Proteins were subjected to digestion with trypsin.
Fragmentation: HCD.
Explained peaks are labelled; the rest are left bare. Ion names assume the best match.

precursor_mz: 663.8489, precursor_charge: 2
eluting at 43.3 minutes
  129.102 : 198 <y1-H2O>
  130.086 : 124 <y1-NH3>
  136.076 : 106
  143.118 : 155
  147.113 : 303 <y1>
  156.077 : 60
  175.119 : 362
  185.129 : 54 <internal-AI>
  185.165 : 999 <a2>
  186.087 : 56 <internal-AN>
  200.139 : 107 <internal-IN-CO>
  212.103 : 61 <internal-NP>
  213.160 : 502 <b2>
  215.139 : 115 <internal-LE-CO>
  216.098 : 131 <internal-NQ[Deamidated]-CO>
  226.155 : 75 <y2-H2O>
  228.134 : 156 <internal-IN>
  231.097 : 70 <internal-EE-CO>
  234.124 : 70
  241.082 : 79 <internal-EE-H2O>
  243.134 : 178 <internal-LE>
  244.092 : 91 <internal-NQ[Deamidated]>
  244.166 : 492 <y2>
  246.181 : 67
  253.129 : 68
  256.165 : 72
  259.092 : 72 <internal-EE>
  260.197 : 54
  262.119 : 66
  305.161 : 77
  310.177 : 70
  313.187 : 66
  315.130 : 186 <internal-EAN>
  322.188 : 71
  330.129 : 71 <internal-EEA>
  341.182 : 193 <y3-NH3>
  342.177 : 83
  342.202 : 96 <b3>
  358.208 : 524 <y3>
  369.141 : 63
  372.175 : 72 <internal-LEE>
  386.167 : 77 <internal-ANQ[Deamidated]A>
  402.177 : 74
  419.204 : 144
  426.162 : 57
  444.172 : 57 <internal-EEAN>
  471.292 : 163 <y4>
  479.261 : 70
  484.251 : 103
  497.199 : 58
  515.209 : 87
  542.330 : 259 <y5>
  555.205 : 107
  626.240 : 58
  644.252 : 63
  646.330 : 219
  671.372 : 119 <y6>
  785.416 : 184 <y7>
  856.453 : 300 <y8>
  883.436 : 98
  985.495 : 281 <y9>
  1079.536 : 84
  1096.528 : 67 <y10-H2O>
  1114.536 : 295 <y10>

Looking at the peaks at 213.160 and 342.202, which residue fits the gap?
A residue mass of 129.043, that of glutamate (E), matches the observed gap of 129.042.

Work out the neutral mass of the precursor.
(m/z − 1.00728) × 2 = 1325.683 Da.

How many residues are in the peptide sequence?
12 residues in total.

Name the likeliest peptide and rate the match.
VLEEANQ[Deamidated]AINPK (confidence 0.90) or VLEEAN[Deamidated]QAINPK (confidence 0.05)

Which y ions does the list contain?
y1, y2, y3, y4, y5, y6, y7, y8, y9 and y10.

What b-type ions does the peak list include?
b2 and b3.

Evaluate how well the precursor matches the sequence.
Calculated m/z 663.8486 implies an error of +0.4 ppm.

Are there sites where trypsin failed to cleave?
Zero missed sites.